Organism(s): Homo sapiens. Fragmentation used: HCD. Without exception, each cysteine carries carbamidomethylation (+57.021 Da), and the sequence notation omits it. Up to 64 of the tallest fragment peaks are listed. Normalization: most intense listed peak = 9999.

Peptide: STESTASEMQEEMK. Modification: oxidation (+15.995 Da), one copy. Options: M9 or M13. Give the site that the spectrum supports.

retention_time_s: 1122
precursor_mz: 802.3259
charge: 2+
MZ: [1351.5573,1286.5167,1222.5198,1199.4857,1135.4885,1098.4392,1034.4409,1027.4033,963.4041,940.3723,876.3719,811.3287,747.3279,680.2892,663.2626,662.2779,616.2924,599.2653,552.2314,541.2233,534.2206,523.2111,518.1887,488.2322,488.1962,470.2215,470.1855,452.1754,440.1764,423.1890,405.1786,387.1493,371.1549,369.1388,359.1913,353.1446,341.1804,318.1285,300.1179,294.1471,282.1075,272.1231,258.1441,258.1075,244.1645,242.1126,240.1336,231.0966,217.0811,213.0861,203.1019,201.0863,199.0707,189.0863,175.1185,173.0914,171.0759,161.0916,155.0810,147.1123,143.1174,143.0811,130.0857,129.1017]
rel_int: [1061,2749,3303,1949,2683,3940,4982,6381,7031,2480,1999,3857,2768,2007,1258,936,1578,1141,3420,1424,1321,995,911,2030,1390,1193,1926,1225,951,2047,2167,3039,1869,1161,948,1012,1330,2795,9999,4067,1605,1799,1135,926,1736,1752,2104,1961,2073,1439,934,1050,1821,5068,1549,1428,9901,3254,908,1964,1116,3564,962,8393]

The ions y2 at 294.1471, y3 at 423.1890 and y4 at 552.2314 fit M13 and not M9. STESTASEMQEEM[Oxidation]K, modified at M13.

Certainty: 0.99
Ions assigned: b3-H2O (300.1179); b2-H2O (171.0759); y1-H2O (129.1017); y8-CH4SO (963.4041); y8 (1027.4033); b2 (189.0863); y9-CH4SO (1034.4409); y2 (294.1471); y9 (1098.4392); y6 (811.3287); y4 (552.2314); y11-CH4SO (1222.5198); a2 (161.0916); b4-H2O (387.1493); b3 (318.1285); y6-CH4SO (747.3279); y11 (1286.5167); y10-CH4SO (1135.4885); y7 (940.3723); y3-H2O (405.1786); internal ES (217.0811); y3 (423.1890); y4-CH4SO (488.2322); y5 (680.2892); y7-CH4SO (876.3719); y1 (147.1123); internal TE (231.0966); y10 (1199.4857); internal ES-H2O (199.0707); y5-CH4SO (616.2924); internal TE-H2O (213.0861); internal TA (173.0914); b5-H2O (488.1962); y4-H2O (534.2206); y5-NH3 (663.2626); y12-CH4SO (1351.5573); y1-NH3 (130.0857); y3-CH4SO (359.1913); y5-H2O (662.2779); internal TE-CO (203.1019); internal QE (258.1075); internal EMQE (518.1887); internal TA-H2O (155.0810)